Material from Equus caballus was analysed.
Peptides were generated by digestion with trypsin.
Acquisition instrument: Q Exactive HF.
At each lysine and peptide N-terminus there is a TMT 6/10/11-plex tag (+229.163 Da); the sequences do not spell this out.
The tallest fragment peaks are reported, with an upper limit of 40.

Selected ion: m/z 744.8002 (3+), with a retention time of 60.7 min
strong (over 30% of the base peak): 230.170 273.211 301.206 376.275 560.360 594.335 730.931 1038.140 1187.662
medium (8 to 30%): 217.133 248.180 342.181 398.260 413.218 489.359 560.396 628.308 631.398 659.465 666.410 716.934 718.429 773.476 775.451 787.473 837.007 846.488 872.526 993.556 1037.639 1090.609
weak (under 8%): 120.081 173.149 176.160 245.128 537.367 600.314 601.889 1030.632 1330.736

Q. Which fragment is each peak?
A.
376.275 y1
489.359 y2
560.396 y3
659.465 y4
1030.632 y7
537.367 b3++
601.889 b4++
666.410 b5++
730.931 b6++
787.473 b7++
837.007 b8++
872.526 b9++
230.170 tag ion

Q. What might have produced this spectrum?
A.
- KKEEEELVALK, very strong
Further peaks fit a co-eluting peptide: APPFAGSAPSK (2+, m/z 744.43): b2 398.260, y3 560.360, y4 631.398, y5 718.429, y6 775.451, y7 846.488, y8 993.556, y9 1090.609, y10 1187.662